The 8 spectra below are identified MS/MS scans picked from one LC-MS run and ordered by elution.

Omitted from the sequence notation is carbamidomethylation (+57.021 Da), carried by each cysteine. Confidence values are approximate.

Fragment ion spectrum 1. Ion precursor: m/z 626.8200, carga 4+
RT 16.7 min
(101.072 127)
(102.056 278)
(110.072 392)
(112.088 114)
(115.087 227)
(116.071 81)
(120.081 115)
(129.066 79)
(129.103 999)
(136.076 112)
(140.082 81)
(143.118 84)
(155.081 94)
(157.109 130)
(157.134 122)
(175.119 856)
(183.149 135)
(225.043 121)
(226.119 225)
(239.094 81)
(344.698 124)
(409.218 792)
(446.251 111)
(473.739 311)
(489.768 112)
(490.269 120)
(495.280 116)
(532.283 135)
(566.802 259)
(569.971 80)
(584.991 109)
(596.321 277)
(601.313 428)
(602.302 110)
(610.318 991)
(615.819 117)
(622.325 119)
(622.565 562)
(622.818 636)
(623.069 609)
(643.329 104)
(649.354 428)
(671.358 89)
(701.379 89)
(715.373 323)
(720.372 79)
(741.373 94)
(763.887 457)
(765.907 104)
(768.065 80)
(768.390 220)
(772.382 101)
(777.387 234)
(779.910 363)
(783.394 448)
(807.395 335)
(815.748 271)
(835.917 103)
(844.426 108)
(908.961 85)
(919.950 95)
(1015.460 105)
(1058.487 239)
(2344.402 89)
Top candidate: RQARPGPQSPGSPLEEERQTQR
Est. probability: 0.90
Mods: none
Backbone bonds with an ion: 11 of 21
Neutral mass: 2503.251 Da
Fragment annotation:
(101.072 127) = imm Q
(102.056 278) = imm E
(110.072 392) = none
(112.088 114) = imm R-NH3
(115.087 227) = none
(116.071 81) = none
(120.081 115) = none
(129.066 79) = none
(129.103 999) = none
(136.076 112) = none
(140.082 81) = none
(143.118 84) = none
(155.081 94) = PG internal
(157.109 130) = y1-H2O
(157.134 122) = none
(175.119 856) = y1
(183.149 135) = none
(225.043 121) = none
(226.119 225) = PQ internal
(239.094 81) = none
(344.698 124) = y5++
(409.218 792) = y6++
(446.251 111) = b8++
(473.739 311) = y7++
(489.768 112) = b9++
(490.269 120) = b9++ isotope
(495.280 116) = b4-NH3
(532.283 135) = y4
(566.802 259) = b11++
(569.971 80) = none
(584.991 109) = none
(596.321 277) = none
(601.313 428) = b12-H2O++
(602.302 110) = none
(610.318 991) = b12++
(615.819 117) = none
(622.325 119) = precursor-H2O++++
(622.565 562) = precursor-NH3++++
(622.818 636) = precursor-NH3++++ isotope
(623.069 609) = precursor-NH3++++ 2nd isotope
(643.329 104) = y10++
(649.354 428) = b6-NH3
(671.358 89) = y5-NH3
(701.379 89) = none
(715.373 323) = none
(720.372 79) = none
(741.373 94) = none
(763.887 457) = y13++
(765.907 104) = none
(768.065 80) = none
(768.390 220) = none
(772.382 101) = none
(777.387 234) = b21+++
(779.910 363) = b15++
(783.394 448) = y21+++
(807.395 335) = y14++
(815.748 271) = none
(835.917 103) = b16-NH3++
(844.426 108) = b16++
(908.961 85) = b17++
(919.950 95) = y16++
(1015.460 105) = none
(1058.487 239) = y8-NH3
(2344.402 89) = none

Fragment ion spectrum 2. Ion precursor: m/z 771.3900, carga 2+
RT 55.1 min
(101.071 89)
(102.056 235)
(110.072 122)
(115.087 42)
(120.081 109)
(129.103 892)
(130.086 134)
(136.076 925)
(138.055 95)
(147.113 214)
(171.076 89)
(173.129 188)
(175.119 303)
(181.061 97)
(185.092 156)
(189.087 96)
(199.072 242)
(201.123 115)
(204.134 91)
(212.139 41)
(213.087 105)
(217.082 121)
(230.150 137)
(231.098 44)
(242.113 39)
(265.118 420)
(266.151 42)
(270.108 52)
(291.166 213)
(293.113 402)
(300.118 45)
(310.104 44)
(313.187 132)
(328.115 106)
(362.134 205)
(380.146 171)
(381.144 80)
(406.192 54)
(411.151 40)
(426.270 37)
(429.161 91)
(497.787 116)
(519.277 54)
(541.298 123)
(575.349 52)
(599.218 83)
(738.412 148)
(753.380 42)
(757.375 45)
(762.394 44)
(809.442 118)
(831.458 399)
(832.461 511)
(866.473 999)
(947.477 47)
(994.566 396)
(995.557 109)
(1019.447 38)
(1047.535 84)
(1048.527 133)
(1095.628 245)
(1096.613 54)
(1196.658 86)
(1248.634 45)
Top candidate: ESETTKGAYSLSIR
Est. probability: 0.90
Mods: none
Backbone bonds with an ion: 9 of 13
Neutral mass: 1540.765 Da
Fragment annotation:
(101.071 89) = none
(102.056 235) = a1
(110.072 122) = none
(115.087 42) = none
(120.081 109) = none
(129.103 892) = none
(130.086 134) = none
(136.076 925) = imm Y
(138.055 95) = none
(147.113 214) = none
(171.076 89) = none
(173.129 188) = none
(175.119 303) = y1
(181.061 97) = none
(185.092 156) = none
(189.087 96) = a2
(199.072 242) = b2-H2O
(201.123 115) = none
(204.134 91) = none
(212.139 41) = none
(213.087 105) = none
(217.082 121) = b2
(230.150 137) = none
(231.098 44) = none
(242.113 39) = none
(265.118 420) = none
(266.151 42) = none
(270.108 52) = none
(291.166 213) = none
(293.113 402) = none
(300.118 45) = none
(310.104 44) = none
(313.187 132) = none
(328.115 106) = b3-H2O
(362.134 205) = none
(380.146 171) = none
(381.144 80) = none
(406.192 54) = none
(411.151 40) = none
(426.270 37) = none
(429.161 91) = b4-H2O
(497.787 116) = y9++
(519.277 54) = none
(541.298 123) = none
(575.349 52) = y5
(599.218 83) = none
(738.412 148) = y6
(753.380 42) = none
(757.375 45) = none
(762.394 44) = precursor-H2O++
(809.442 118) = y7
(831.458 399) = none
(832.461 511) = none
(866.473 999) = y8
(947.477 47) = none
(994.566 396) = y9
(995.557 109) = none
(1019.447 38) = none
(1047.535 84) = none
(1048.527 133) = none
(1095.628 245) = y10
(1096.613 54) = none
(1196.658 86) = y11
(1248.634 45) = none

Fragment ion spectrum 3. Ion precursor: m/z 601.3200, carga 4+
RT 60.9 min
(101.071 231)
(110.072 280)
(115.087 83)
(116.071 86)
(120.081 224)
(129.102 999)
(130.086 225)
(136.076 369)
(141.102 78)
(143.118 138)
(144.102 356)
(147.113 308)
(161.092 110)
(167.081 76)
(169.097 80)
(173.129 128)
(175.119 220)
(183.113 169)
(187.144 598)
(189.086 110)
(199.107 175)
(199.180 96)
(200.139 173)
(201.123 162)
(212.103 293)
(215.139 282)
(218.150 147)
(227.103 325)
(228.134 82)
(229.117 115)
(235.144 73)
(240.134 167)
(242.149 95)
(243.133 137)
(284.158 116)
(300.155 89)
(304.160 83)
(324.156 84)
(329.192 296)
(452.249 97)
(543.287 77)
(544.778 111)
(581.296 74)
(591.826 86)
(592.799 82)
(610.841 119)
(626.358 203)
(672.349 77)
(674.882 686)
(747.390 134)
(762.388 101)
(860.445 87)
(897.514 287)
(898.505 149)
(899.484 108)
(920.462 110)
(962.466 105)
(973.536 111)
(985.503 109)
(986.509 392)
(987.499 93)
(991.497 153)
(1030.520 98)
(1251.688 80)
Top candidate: TSLEVSPNPEPPEKPVRTPEAK
Est. probability: 0.90
Mods: none
Backbone bonds with an ion: 6 of 21
Organism: Homo sapiens
Neutral mass: 2401.251 Da
Fragment annotation:
(101.071 231) = none
(110.072 280) = none
(115.087 83) = none
(116.071 86) = none
(120.081 224) = none
(129.102 999) = y1-H2O
(130.086 225) = y1-NH3
(136.076 369) = none
(141.102 78) = none
(143.118 138) = none
(144.102 356) = none
(147.113 308) = y1
(161.092 110) = a2
(167.081 76) = none
(169.097 80) = none
(173.129 128) = none
(175.119 220) = none
(183.113 169) = none
(187.144 598) = none
(189.086 110) = b2
(199.107 175) = none
(199.180 96) = none
(200.139 173) = y2-H2O
(201.123 162) = y2-NH3
(212.103 293) = none
(215.139 282) = none
(218.150 147) = y2
(227.103 325) = none
(228.134 82) = none
(229.117 115) = none
(235.144 73) = none
(240.134 167) = none
(242.149 95) = none
(243.133 137) = none
(284.158 116) = b3-H2O
(300.155 89) = none
(304.160 83) = none
(324.156 84) = PEP internal
(329.192 296) = none
(452.249 97) = PPEK internal
(543.287 77) = none
(544.778 111) = none
(581.296 74) = none
(591.826 86) = none
(592.799 82) = none
(610.841 119) = none
(626.358 203) = y11++
(672.349 77) = none
(674.882 686) = y12++
(747.390 134) = none
(762.388 101) = none
(860.445 87) = none
(897.514 287) = y8
(898.505 149) = none
(899.484 108) = none
(920.462 110) = none
(962.466 105) = none
(973.536 111) = none
(985.503 109) = none
(986.509 392) = none
(987.499 93) = none
(991.497 153) = none
(1030.520 98) = none
(1251.688 80) = none

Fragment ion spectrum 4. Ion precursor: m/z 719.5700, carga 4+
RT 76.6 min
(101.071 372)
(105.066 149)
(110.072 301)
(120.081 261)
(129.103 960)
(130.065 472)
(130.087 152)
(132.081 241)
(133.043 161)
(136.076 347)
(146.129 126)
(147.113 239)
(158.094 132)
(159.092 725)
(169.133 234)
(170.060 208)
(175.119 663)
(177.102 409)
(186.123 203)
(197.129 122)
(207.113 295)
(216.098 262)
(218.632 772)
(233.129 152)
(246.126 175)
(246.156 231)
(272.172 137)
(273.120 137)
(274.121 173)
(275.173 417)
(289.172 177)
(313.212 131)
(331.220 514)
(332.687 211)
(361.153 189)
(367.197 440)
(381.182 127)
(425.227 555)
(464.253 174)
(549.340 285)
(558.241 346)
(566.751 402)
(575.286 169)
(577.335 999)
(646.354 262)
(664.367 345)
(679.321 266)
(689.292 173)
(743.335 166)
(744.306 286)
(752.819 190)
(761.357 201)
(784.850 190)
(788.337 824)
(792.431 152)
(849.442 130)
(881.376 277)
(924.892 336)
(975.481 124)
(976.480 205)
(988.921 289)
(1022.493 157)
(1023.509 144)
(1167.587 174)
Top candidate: [Carbamyl]-M[Oxidation]PVSPISQGASWAQEDQQDADEDRR
Est. probability: 0.90
Mods: carbamylation on the N-terminus and oxidation on M1
Backbone bonds with an ion: 10 of 24
Organism: Homo sapiens
Neutral mass: 2874.251 Da
Fragment annotation:
(101.071 372) = imm Q
(105.066 149) = none
(110.072 301) = none
(120.081 261) = none
(129.103 960) = none
(130.065 472) = none
(130.087 152) = none
(132.081 241) = none
(133.043 161) = none
(136.076 347) = none
(146.129 126) = none
(147.113 239) = none
(158.094 132) = y1-NH3
(159.092 725) = imm W
(169.133 234) = none
(170.060 208) = none
(175.119 663) = y1
(177.102 409) = none
(186.123 203) = none
(197.129 122) = none
(207.113 295) = none
(216.098 262) = GAS internal
(218.632 772) = none
(233.129 152) = none
(246.126 175) = none
(246.156 231) = none
(272.172 137) = none
(273.120 137) = SQG internal
(274.121 173) = none
(275.173 417) = none
(289.172 177) = none
(313.212 131) = y2-H2O
(331.220 514) = y2
(332.687 211) = none
(361.153 189) = none
(367.197 440) = none
(381.182 127) = y6++
(425.227 555) = none
(464.253 174) = none
(549.340 285) = none
(558.241 346) = y9-NH3++
(566.751 402) = y9++
(575.286 169) = y4
(577.335 999) = none
(646.354 262) = none
(664.367 345) = none
(679.321 266) = none
(689.292 173) = none
(743.335 166) = none
(744.306 286) = y12-NH3++
(752.819 190) = y12++
(761.357 201) = y6
(784.850 190) = none
(788.337 824) = y13++
(792.431 152) = none
(849.442 130) = none
(881.376 277) = y14++
(924.892 336) = y15++
(975.481 124) = none
(976.480 205) = none
(988.921 289) = y17++
(1022.493 157) = none
(1023.509 144) = none
(1167.587 174) = none

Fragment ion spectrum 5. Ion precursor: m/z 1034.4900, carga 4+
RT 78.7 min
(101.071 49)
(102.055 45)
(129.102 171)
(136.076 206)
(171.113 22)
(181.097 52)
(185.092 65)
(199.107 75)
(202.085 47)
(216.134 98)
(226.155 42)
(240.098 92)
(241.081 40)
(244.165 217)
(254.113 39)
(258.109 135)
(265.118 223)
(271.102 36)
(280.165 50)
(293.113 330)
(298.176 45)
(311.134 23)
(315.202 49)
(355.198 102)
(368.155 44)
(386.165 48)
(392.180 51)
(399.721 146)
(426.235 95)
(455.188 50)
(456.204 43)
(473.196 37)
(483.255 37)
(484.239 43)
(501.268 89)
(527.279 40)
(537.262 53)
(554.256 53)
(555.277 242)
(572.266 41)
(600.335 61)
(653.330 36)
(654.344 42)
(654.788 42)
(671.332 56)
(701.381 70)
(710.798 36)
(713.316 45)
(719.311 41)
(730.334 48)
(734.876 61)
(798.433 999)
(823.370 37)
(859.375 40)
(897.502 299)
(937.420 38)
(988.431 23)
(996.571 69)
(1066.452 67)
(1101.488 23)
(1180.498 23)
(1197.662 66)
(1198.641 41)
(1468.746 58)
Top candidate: YEVSKSENENQEQIEESKEQQEPSSGGSVVPTVQEPK as its M+1 isotope
Est. probability: 0.90
Mods: none
Backbone bonds with an ion: 17 of 36
Organism: Homo sapiens
Neutral mass: 4133.931 Da (M+1 peak)
Fragment annotation:
(101.071 49) = imm Q
(102.055 45) = imm E
(129.102 171) = y1-H2O
(136.076 206) = imm Y
(171.113 22) = PT-CO internal
(181.097 52) = PT-H2O internal
(185.092 65) = PS internal
(199.107 75) = PT internal
(202.085 47) = none
(216.134 98) = SK internal
(226.155 42) = y2-H2O
(240.098 92) = QE-H2O internal
(241.081 40) = none
(244.165 217) = y2
(254.113 39) = none
(258.109 135) = QE internal
(265.118 223) = a2
(271.102 36) = none
(280.165 50) = VPT-H2O internal
(293.113 330) = b2
(298.176 45) = VPT internal
(311.134 23) = none
(315.202 49) = VSK internal
(355.198 102) = y3-H2O
(368.155 44) = QEQ-H2O internal
(386.165 48) = QEQ internal
(392.180 51) = b3
(399.721 146) = y7++
(426.235 95) = PTVQ internal
(455.188 50) = none
(456.204 43) = none
(473.196 37) = PSSGGS internal
(483.255 37) = y4-H2O
(484.239 43) = y4-NH3
(501.268 89) = y4
(527.279 40) = none
(537.262 53) = none
(554.256 53) = none
(555.277 242) = PTVQE internal
(572.266 41) = none
(600.335 61) = y5
(653.330 36) = none
(654.344 42) = none
(654.788 42) = b11++
(671.332 56) = none
(701.381 70) = y6
(710.798 36) = b12-NH3++
(713.316 45) = none
(719.311 41) = b12++
(730.334 48) = none
(734.876 61) = y15++
(798.433 999) = y7
(823.370 37) = b7
(859.375 40) = none
(897.502 299) = y8
(937.420 38) = b8
(988.431 23) = none
(996.571 69) = y9
(1066.452 67) = b9
(1101.488 23) = none
(1180.498 23) = b10
(1197.662 66) = y12
(1198.641 41) = none
(1468.746 58) = y15

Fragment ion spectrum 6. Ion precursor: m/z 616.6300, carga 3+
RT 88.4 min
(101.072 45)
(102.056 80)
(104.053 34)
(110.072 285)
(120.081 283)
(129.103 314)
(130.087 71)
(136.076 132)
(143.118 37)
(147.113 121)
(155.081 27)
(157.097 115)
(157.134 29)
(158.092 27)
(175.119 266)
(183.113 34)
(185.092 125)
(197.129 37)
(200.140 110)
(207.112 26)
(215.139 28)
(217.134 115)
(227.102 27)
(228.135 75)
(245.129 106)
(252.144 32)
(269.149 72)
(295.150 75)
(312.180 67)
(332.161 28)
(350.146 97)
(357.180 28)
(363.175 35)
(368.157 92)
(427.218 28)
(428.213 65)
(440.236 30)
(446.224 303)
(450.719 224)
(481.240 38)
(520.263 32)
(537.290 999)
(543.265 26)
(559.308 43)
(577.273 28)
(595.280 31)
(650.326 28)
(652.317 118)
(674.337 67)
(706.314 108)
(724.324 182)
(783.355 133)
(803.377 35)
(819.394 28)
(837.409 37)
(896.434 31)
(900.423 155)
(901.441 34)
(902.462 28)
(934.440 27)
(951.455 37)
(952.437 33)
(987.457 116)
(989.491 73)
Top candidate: ETHLNELN[Deamidated]IMDPQHR
Est. probability: 0.90
Not ruled out: ETHLNELNIMDPQHR as its M+1 isotope, probability 0.05
Mods: deamidation on N8
Backbone bonds with an ion: 12 of 14
Organism: Homo sapiens
Neutral mass: 1846.868 Da
Fragment annotation under the best match:
(101.072 45) = imm Q
(102.056 80) = a1
(104.053 34) = imm M
(110.072 285) = imm H
(120.081 283) = none
(129.103 314) = none
(130.087 71) = none
(136.076 132) = none
(143.118 37) = none
(147.113 121) = none
(155.081 27) = none
(157.097 115) = none
(157.134 29) = none
(158.092 27) = y1-NH3
(175.119 266) = y1
(183.113 34) = none
(185.092 125) = none
(197.129 37) = none
(200.140 110) = LN-CO internal
(207.112 26) = none
(215.139 28) = none
(217.134 115) = none
(227.102 27) = none
(228.135 75) = LN internal
(245.129 106) = none
(252.144 32) = none
(269.149 72) = y4++
(295.150 75) = y2-NH3
(312.180 67) = y2
(332.161 28) = none
(350.146 97) = b3-H2O
(357.180 28) = none
(363.175 35) = PQH internal
(368.157 92) = b3
(427.218 28) = none
(428.213 65) = none
(440.236 30) = y3
(446.224 303) = none
(450.719 224) = none
(481.240 38) = b4
(520.263 32) = y4-NH3
(537.290 999) = y4
(543.265 26) = none
(559.308 43) = none
(577.273 28) = b5-H2O
(595.280 31) = b5
(650.326 28) = none
(652.317 118) = y5
(674.337 67) = none
(706.314 108) = b6-H2O
(724.324 182) = b6
(783.355 133) = y6
(803.377 35) = none
(819.394 28) = b7-H2O
(837.409 37) = b7
(896.434 31) = y7
(900.423 155) = none
(901.441 34) = none
(902.462 28) = none
(934.440 27) = none
(951.455 37) = none
(952.437 33) = b8
(987.457 116) = none
(989.491 73) = none
Probably co-isolated: FPSPEDIPSDK (2+), giving y1 147.113; b2 245.129; b3 332.161; y4 446.224; y5 559.308; y6 674.337; y7 803.377; y9 987.457

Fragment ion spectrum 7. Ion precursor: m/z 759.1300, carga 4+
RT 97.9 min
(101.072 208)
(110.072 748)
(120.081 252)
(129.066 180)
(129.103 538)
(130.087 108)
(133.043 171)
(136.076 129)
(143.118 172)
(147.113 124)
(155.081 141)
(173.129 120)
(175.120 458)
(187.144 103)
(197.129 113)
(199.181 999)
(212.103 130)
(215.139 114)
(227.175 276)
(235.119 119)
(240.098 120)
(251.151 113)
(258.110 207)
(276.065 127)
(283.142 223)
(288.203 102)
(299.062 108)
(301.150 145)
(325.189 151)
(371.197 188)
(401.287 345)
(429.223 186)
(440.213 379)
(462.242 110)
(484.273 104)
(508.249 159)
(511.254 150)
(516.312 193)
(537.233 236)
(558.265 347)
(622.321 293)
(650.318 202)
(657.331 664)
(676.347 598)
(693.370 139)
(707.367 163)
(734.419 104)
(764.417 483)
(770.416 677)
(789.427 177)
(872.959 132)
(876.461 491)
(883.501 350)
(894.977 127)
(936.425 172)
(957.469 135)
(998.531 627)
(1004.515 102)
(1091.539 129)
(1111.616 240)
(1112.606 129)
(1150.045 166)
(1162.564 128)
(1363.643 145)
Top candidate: LIEQIHPSKDENQHSNASQSLCDIIR as its M+1 isotope
Est. probability: 0.90
Mods: only the fixed ones
Backbone bonds with an ion: 14 of 25
Organism: Homo sapiens
Neutral mass: 3032.491 Da (M+1 peak)
Fragment annotation:
(101.072 208) = imm Q
(110.072 748) = imm H
(120.081 252) = none
(129.066 180) = none
(129.103 538) = none
(130.087 108) = none
(133.043 171) = imm C(cam)
(136.076 129) = none
(143.118 172) = none
(147.113 124) = none
(155.081 141) = none
(173.129 120) = none
(175.120 458) = y1
(187.144 103) = none
(197.129 113) = none
(199.181 999) = a2
(212.103 130) = none
(215.139 114) = none
(227.175 276) = b2
(235.119 119) = none
(240.098 120) = none
(251.151 113) = none
(258.110 207) = none
(276.065 127) = none
(283.142 223) = none
(288.203 102) = y2
(299.062 108) = none
(301.150 145) = none
(325.189 151) = none
(371.197 188) = none
(401.287 345) = y3
(429.223 186) = none
(440.213 379) = none
(462.242 110) = none
(484.273 104) = b4
(508.249 159) = EQIH internal
(511.254 150) = none
(516.312 193) = y4
(537.233 236) = none
(558.265 347) = none
(622.321 293) = none
(650.318 202) = none
(657.331 664) = none
(676.347 598) = y5
(693.370 139) = none
(707.367 163) = none
(734.419 104) = b6
(764.417 483) = none
(770.416 677) = none
(789.427 177) = y6
(872.959 132) = none
(876.461 491) = y7
(883.501 350) = none
(894.977 127) = none
(936.425 172) = y16++
(957.469 135) = none
(998.531 627) = none
(1004.515 102) = y8
(1091.539 129) = y9
(1111.616 240) = none
(1112.606 129) = none
(1150.045 166) = y20++
(1162.564 128) = none
(1363.643 145) = y12

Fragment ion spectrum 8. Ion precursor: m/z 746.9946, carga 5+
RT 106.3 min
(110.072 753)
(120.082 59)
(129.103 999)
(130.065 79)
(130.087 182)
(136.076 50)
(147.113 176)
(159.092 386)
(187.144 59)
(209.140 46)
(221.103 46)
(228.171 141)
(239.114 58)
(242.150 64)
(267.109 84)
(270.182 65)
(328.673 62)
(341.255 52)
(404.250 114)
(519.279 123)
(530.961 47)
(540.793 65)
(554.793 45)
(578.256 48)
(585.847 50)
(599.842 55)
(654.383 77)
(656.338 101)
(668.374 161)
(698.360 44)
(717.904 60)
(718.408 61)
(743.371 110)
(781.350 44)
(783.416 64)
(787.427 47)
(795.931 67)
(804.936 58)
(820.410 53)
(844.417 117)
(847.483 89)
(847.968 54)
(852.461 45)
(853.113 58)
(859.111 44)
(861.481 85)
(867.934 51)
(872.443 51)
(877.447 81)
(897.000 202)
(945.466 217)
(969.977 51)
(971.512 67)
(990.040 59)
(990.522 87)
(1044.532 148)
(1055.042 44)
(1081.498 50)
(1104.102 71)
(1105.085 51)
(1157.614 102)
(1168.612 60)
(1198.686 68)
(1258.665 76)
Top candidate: VKIQDAHRLHHVSSLAWLDEHTLVTTSHDASVK
Est. probability: 0.99
Mods: none
Backbone bonds with an ion: 22 of 32
Organism: Homo sapiens
Neutral mass: 3729.937 Da
Fragment annotation:
(110.072 753) = imm H
(120.082 59) = none
(129.103 999) = y1-H2O
(130.065 79) = none
(130.087 182) = y1-NH3
(136.076 50) = none
(147.113 176) = y1
(159.092 386) = imm W
(187.144 59) = none
(209.140 46) = none
(221.103 46) = HT-H2O internal
(228.171 141) = b2
(239.114 58) = HT internal
(242.150 64) = IQ internal
(267.109 84) = EH internal
(270.182 65) = none
(328.673 62) = y6++
(341.255 52) = b3
(404.250 114) = y4
(519.279 123) = y5
(530.961 47) = none
(540.793 65) = none
(554.793 45) = none
(578.256 48) = none
(585.847 50) = none
(599.842 55) = b10++
(654.383 77) = none
(656.338 101) = y6
(668.374 161) = b11++
(698.360 44) = y13++
(717.904 60) = b12++
(718.408 61) = b12++ isotope
(743.371 110) = y7
(781.350 44) = none
(783.416 64) = none
(787.427 47) = none
(795.931 67) = b14-H2O++
(804.936 58) = b14++
(820.410 53) = y15++
(844.417 117) = y8
(847.483 89) = none
(847.968 54) = none
(852.461 45) = none
(853.113 58) = none
(859.111 44) = none
(861.481 85) = b15++
(867.934 51) = y16-H2O++
(872.443 51) = none
(877.447 81) = none
(897.000 202) = b16++
(945.466 217) = y9
(969.977 51) = y17++
(971.512 67) = none
(990.040 59) = b17++
(990.522 87) = none
(1044.532 148) = y10
(1055.042 44) = none
(1081.498 50) = none
(1104.102 71) = b19++
(1105.085 51) = none
(1157.614 102) = y11
(1168.612 60) = b20++
(1198.686 68) = b10
(1258.665 76) = y12

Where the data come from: The sample originates from Homo sapiens. Recorded for this sample: material: peripheral blood mononuclear cells; treatment: untreated control; extract: cytoplasmic proteins; method: LC-MS/MS, Q Exactive. Digestion enzyme: trypsin. How were the ions fragmented? By HCD.